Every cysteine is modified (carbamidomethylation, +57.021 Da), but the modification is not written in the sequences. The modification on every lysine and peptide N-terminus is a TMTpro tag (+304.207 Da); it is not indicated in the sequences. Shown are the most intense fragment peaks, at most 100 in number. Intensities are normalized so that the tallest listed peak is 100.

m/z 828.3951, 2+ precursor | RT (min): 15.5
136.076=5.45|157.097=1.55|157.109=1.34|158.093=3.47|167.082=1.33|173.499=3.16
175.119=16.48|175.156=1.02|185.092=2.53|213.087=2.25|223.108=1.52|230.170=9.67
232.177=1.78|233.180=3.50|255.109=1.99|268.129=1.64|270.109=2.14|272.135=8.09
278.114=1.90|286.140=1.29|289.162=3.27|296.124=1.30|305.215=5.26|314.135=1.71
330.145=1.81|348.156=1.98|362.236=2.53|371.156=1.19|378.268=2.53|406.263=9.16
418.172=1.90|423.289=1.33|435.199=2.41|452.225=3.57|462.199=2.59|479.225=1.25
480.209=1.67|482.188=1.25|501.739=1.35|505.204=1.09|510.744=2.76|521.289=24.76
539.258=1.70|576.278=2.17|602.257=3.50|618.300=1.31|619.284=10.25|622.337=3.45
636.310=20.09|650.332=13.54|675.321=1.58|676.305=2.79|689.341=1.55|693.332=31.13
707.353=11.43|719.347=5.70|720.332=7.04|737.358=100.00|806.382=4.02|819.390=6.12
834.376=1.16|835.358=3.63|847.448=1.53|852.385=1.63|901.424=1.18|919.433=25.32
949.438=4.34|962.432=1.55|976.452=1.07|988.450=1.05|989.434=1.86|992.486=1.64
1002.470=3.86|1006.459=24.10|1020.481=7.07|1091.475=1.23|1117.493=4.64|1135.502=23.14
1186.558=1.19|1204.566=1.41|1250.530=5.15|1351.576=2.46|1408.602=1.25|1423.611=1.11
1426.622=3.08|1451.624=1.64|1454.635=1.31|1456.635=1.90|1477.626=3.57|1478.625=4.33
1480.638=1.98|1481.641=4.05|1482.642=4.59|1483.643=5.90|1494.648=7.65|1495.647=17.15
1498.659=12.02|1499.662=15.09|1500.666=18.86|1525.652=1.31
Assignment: TDEGPDTPSYNR
Estimated confidence: high
Formula: C63[13C]7H107N17[15N]2O27
Monoisotopic mass: 1654.7759 Da
Share of listed intensity explained: 67%
Bond coverage: 11 of 11
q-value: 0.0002
Ion assignments:
  136.076 Y immonium
  157.097 PS-28 internal
  157.109 y(1)-18
  158.093 y(1)-17
  167.082 PS-18 internal
  175.119 y(1)
  185.092 PS internal
  213.087 PD internal
  268.129 TPS-18 internal
  270.109 GPD internal
  272.135 y(2)-17
  278.114 YN internal
  286.140 TPS internal
  289.162 y(2)
  296.124 PDT-18 internal
  305.215 tag ion
  314.135 PDT internal
  330.145 PSY-18 internal
  348.156 PSY internal
  371.156 GPDT internal
  378.268 a(1)
  406.263 b(1)
  435.199 y(3)-17
  452.225 y(3)
  462.199 PSYN internal
  521.289 b(2)
  539.258 y(4)
  618.300 y(5)-18
  619.284 y(5)-17
  622.337 a(3)
  636.310 y(5)
  650.332 b(3)
  689.341 b(4)-18
  707.353 b(4)
  719.347 y(6)-18
  720.332 y(6)-17
  737.358 y(6)
  819.390 parent-18^2
  834.376 y(7)-18
  835.358 y(7)-17
  852.385 y(7)
  901.424 b(6)-18
  919.433 b(6)
  949.438 y(8)
  988.450 y(9)-18
  989.434 y(9)-17
  992.486 a(7)
  1002.470 b(7)-18
  1006.459 y(9)
  1020.481 b(7)
  1117.493 y(10)-18
  1135.502 y(10)
  1186.558 b(9)-18
  1204.566 b(9)
  1250.530 y(11)

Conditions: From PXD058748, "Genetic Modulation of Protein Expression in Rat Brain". The sample was prepared from Rattus norvegicus. Conditions of this sample: material: whole brain. Proteins were subjected to digestion with trypsin. Mass spectrometer Orbitrap Fusion, fragmentation HCD.